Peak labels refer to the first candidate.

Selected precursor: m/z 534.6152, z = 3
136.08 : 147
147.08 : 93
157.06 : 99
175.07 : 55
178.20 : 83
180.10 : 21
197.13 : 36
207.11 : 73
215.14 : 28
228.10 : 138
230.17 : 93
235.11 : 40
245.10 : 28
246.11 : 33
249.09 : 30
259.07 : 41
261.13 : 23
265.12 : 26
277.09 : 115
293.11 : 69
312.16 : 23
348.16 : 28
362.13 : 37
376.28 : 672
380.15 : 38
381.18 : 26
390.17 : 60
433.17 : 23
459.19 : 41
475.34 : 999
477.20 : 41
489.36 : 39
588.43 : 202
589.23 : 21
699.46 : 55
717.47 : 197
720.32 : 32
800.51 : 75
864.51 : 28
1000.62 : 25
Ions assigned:
376.28: y1 +K[TMT6plex]
475.34: y2 +V
588.43: y3 +I
717.47: y4 +E
864.51: y5 +M[Oxidation]
175.07: b2 +SS
246.11: b3 +A
699.46: y4-H2O
800.51: y5-CH4SO
1000.62: y7-CH4SO
157.06: b2-H2O
228.10: b3-H2O
720.32: b7-H2O
147.08: a2
207.11: int. AY-CO
235.11: int. AY
249.09: int. M[Oxidation]E-CO
259.07: int. M[Oxidation]E-H2O
261.13: int. LM[Oxidation]
265.12: int. YE-CO
277.09: int. M[Oxidation]E
293.11: int. YE
348.16: int. SLM[Oxidation]
362.13: int. YES-H2O
380.15: int. YES
390.17: int. LM[Oxidation]E
477.20: int. ESLM[Oxidation]
136.08: Y immonium
230.17: cleaved tag
Assignment: SSAYESLM[Oxidation]EIVK[TMT6plex]
ID confidence: 99%
Precursor error: +1.0 ppm | Protein: Importin subunit beta-1 (Kpnb1, P70168) | Position in protein: 526-537 | Protein's organism: Mus musculus | Precursor neutral mass: 1600.824 Da

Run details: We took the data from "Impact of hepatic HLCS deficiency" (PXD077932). The sample comes from Mus musculus. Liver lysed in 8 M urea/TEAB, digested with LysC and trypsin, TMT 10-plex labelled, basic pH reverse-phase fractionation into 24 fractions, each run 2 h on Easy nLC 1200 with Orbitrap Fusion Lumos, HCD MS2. Conditions of this sample: run type: fraction series; material: liver; genotype: Hlcs floxed; time: 24 h fasted; tmt mix: eGFP-injected control and iCre-injected Hlcs liver knockout; fraction: 19. Peptides were generated by digestion with trypsin. Note that the data were acquired on Orbitrap Fusion Lumos with HCD fragmentation.